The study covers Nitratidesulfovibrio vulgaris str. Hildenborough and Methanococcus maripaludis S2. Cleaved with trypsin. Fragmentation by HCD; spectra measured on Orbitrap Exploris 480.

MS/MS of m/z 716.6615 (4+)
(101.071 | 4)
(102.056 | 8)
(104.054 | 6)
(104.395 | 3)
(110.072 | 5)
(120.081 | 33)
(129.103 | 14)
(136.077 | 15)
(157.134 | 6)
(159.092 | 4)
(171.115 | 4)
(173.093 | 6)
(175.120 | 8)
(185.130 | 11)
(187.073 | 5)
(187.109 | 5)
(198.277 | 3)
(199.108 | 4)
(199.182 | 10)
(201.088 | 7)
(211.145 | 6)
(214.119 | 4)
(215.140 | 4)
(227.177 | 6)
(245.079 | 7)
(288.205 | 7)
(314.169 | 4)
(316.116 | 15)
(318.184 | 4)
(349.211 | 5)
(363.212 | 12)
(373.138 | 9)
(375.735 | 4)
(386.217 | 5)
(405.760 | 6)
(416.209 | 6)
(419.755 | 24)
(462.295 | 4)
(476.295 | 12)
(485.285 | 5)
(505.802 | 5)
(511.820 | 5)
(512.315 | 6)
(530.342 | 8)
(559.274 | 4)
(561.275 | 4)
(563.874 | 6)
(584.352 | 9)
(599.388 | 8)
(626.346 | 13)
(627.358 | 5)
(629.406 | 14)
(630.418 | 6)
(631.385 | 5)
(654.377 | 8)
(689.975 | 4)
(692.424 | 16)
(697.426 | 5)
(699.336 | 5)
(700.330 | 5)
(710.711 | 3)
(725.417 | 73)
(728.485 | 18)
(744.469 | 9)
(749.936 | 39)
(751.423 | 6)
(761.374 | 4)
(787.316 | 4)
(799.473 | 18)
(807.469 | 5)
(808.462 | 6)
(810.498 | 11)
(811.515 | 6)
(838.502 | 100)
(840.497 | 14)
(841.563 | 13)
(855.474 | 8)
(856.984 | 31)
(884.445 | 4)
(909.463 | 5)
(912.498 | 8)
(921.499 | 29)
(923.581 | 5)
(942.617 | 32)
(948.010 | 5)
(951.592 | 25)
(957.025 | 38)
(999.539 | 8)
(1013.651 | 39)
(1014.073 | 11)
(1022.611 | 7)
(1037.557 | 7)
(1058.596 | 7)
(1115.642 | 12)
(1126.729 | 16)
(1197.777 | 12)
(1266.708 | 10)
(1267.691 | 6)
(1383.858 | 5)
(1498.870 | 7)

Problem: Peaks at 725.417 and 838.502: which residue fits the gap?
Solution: The step is 113.085; leucine or isoleucine (L/I) has residue mass 113.084 and matches it.

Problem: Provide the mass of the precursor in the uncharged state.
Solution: 2862.617 Da, which is the difference m/z − 1.00728 multiplied by 4.

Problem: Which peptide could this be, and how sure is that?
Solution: MQRPLVIIAEDVDGEALATLVVNKLR 0.99

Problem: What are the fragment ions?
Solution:
b7: 838.502
b6: 725.417
y14++: 749.936
y9: 1013.651
y18++: 957.025
y8: 942.617
y16++: 856.984
y17++: 921.499
b8: 951.592
b7++: 419.755
y6: 728.485
y15++: 799.473
y13++: 692.424
y10: 1126.729
internal AED: 316.116
y5: 629.406
y7: 841.563
b5: 626.346
b8++: 476.295
b6++: 363.212
y11: 1197.777
internal IA: 185.130
internal II-CO: 199.182
b11: 1266.708
internal DGEA: 373.138
y1: 175.120
Imm-E: 102.056
y4: 530.342
y11++: 599.388
y17-H2O++: 912.498
internal AE: 201.088
y2: 288.205
y14: 1498.870
internal ED: 245.079
b9: 1022.611
y10++: 563.874
internal IA-CO: 157.134
internal PL: 211.145
internal II: 227.177
internal AT: 173.093
Imm-M: 104.054
b3: 416.209
internal GE: 187.073
a6: 697.426
y18-H2O++: 948.010
y13: 1383.858
b9++: 511.820
internal TL: 215.140
Imm-Q: 101.071
internal VN: 214.119

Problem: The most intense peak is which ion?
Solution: m/z 838.502 is b7: the first 7 residues (MQRPLVI), charge 1+.

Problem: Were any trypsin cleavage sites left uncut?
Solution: No cut occurred after K24, so the count is 1.

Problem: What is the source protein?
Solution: Chaperonin GroEL (groEL, Q72AL6, Nitratidesulfovibrio vulgaris), residues 243 to 268.

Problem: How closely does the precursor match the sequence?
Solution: The m/z calculates to 716.6573, so the error is +5.9 ppm.